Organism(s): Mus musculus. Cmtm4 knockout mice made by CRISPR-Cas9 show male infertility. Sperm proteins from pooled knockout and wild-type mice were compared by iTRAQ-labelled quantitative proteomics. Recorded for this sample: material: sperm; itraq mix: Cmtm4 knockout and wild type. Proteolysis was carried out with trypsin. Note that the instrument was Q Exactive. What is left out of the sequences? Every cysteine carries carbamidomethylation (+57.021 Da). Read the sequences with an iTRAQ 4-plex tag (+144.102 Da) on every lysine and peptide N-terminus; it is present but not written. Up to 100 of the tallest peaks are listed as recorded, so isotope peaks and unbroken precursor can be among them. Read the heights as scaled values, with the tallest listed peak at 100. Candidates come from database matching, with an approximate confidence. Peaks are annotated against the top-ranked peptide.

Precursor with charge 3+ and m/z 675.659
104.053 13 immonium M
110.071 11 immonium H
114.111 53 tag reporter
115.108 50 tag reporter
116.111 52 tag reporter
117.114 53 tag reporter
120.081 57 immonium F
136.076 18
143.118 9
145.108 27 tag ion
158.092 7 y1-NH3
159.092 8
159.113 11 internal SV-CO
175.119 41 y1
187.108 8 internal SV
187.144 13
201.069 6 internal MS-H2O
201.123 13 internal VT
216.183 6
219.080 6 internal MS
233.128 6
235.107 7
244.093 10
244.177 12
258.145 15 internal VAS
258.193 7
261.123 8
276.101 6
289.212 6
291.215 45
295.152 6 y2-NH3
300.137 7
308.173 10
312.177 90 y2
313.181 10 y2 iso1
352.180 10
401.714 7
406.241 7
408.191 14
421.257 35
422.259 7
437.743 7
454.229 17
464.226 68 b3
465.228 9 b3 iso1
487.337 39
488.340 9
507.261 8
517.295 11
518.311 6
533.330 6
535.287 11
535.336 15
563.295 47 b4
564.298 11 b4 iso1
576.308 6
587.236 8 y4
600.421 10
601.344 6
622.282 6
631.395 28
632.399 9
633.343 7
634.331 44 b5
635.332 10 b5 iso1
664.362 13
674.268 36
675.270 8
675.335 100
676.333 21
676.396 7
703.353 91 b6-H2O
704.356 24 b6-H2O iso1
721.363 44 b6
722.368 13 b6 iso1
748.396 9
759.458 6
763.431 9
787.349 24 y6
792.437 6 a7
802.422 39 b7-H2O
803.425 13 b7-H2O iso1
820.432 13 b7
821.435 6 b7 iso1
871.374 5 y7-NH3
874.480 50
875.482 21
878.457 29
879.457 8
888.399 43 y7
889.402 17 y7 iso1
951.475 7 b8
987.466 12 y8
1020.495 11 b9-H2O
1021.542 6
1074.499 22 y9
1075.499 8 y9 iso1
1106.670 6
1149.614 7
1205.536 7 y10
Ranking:
#1 GFDVASVMSVTLSCDHR (confidence 99%)
Mods: only the fixed ones
Elemental formula: C82[13C]3H137N24[15N]O28S2
Theoretical neutral mass: 2023.9577 Da
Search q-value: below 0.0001
Protein match: Dihydrolipoyllysine-residue acetyltransferase component of pyruvate dehydrogenase complex, mitochondrial (Dlat, Q8BMF4)
Protein's organism: Mus musculus
Neutral mass: 2023.955 Da
Stretches of unproven order: G1-D3, L12-S13, C14-D15